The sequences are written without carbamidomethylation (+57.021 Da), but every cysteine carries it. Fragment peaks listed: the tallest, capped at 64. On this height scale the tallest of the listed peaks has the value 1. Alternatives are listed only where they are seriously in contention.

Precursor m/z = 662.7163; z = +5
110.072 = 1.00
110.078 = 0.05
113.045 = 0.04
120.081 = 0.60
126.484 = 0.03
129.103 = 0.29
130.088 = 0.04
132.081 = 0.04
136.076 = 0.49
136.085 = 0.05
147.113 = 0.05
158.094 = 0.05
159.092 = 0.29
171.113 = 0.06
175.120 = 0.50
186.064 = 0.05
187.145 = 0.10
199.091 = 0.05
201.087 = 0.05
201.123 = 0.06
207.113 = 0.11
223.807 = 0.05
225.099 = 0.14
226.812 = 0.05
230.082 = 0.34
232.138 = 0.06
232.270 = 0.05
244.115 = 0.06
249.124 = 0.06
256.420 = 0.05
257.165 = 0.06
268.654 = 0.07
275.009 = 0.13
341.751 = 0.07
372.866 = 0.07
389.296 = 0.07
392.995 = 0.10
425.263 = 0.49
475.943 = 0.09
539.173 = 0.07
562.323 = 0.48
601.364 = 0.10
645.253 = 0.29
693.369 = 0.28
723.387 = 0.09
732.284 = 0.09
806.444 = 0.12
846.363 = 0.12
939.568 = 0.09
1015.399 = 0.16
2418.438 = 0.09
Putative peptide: ERDEDSLHQTDLFDSHMLWFLMHHLR selected as M+1 [0.90]
PTMs: none | Molecular formula: C146H214N42O43S2 | Matched intensity: 55% | From protein: DDB1- and CUL4-associated factor 8 (DCAF8, Q5TAQ9) | Position in protein: 528-553 | Measured neutral mass: 3308.545 Da (M+1 peak) | Order not shown by the fragments: E1-D5, L7-F20, H24-L25
Fragment ions:
110.072 imm(H)
120.081 imm(F)
158.094 y1-NH3
159.092 imm(W)
175.120 y1
201.123 int. SL
225.099 int. SH
425.263 y3
562.323 y4
645.253 b5
693.369 y5
732.284 b6
806.444 y6

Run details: Source species: Homo sapiens. Cleaved with trypsin. Fragmentation was done with HCD.